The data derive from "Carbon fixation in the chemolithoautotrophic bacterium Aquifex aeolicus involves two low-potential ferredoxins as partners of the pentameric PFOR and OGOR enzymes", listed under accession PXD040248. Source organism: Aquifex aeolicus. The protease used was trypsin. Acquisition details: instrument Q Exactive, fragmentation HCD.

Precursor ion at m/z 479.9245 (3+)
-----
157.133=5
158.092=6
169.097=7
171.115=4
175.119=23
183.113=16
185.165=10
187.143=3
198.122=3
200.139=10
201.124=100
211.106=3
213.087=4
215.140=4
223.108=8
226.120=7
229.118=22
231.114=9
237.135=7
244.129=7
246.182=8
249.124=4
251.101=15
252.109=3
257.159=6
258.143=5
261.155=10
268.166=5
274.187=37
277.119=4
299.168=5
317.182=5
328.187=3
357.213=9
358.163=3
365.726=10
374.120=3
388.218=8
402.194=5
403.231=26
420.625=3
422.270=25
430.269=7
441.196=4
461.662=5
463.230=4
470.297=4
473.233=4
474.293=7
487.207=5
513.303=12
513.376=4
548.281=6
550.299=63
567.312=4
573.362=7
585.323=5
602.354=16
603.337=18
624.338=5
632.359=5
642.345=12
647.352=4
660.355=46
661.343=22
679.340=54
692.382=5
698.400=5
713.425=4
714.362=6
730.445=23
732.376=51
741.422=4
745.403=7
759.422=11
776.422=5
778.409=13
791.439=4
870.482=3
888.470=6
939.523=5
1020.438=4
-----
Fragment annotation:
y1 175.119
y2 274.187
y3 403.231
y4 550.299
y5 679.340
y6 778.409
b3 317.182
b4 430.269
b6 660.355
b7 759.422
b8 888.470
y1-NH3 158.092
y2-NH3 257.159
b2-H2O 198.122
b3-H2O 299.168
b5-H2O 513.303
b6-H2O 642.345
a6 632.359
EVE internal 358.163
Shortlist:
* KSTLTEVEFEVR	99%
Elemental formula: C63H104N16O22
Monoisotopic mass: 1436.7511 Da
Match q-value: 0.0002
Species: Aquifex aeolicus
Observed mass: 1436.752 Da
Order not fixed by the main ion series: K1-T3, T5-E6
Probably mixed in: DLKDLLNK (2+, m/z 479.78): b2 229.118, y2 261.155, b3 357.213, b5 585.323, y5 602.354, y6 730.445